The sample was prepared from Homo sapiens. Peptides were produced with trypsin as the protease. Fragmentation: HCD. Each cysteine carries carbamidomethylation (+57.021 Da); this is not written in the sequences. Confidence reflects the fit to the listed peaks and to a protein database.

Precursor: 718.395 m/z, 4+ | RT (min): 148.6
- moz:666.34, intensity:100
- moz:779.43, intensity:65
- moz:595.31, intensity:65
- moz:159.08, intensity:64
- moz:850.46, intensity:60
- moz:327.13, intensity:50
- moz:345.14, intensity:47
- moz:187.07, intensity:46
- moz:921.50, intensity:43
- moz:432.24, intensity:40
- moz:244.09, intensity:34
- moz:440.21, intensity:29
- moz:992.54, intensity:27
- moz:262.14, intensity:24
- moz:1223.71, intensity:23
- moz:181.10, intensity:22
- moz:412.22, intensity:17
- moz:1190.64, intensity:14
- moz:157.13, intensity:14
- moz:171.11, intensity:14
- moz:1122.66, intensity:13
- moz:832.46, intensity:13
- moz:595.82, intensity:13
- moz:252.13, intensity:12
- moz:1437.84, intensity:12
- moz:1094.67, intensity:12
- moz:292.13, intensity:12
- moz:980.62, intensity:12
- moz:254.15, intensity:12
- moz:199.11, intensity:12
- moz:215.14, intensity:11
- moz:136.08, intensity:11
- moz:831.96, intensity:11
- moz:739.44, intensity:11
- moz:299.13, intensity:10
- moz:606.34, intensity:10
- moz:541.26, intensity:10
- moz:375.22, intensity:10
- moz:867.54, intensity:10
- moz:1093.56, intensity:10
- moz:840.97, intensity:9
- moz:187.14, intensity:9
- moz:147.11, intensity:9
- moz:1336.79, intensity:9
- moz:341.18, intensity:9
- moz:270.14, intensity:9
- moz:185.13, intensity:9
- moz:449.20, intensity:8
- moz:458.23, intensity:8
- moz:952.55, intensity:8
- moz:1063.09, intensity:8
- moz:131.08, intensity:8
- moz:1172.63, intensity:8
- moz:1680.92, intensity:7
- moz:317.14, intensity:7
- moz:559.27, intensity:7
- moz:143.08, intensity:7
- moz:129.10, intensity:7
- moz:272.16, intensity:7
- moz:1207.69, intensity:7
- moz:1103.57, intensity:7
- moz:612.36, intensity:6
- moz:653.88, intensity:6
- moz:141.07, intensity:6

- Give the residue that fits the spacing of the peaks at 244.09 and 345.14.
  The gap amounts to 101.05; the matching residue is threonine (T) at residue mass 101.05.

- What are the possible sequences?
  * DAGTITGLNVLRIINEPTAAAIAYGLDK, 99%

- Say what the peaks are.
  y1-18 = 129.10 | immonium Y = 136.08 | AA internal = 143.08 | y1 = 147.11 | AI-28 internal = 157.13 | a2 = 159.08 | GL internal = 171.11 | PT-18 internal = 181.10 | AI internal = 185.13 | b2 = 187.07 | TI-28 internal = 187.14 | PT internal = 199.11 | TI internal = 215.14 | b3 = 244.09 | PTA-18 internal = 252.13 | GTI-18 internal = 254.15 | y2 = 262.14 | PTA internal = 270.14 | GTI internal = 272.16 | AYG internal = 292.13 | a4 = 317.14 | b4-18 = 327.13 | PTAA internal = 341.18 | b4 = 345.14 | y3 = 375.22 | PTAAA internal = 412.22 | y4 = 432.24 | b5-18 = 440.21 | YGLD internal = 449.20 | b5 = 458.23 | b6-18 = 541.26 | b6 = 559.27 | y5 = 595.31 | y12^2 = 595.82 | b12^2 = 606.34 | b13-18^2 = 653.88 | y6 = 666.34 | y7 = 779.43 | b16-18^2 = 831.96 | y8-18 = 832.46 | b16^2 = 840.97 | y8 = 850.46 | y9 = 921.50 | y10 = 992.54 | y20-17^2 = 1063.09 | y12-18 = 1172.63 | y12 = 1190.64 | b14 = 1437.84 | b16 = 1680.92

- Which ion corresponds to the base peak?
  The peak at m/z 666.34 is assigned to y6, which represents the last 6 residues (AYGLDK), charge 1+.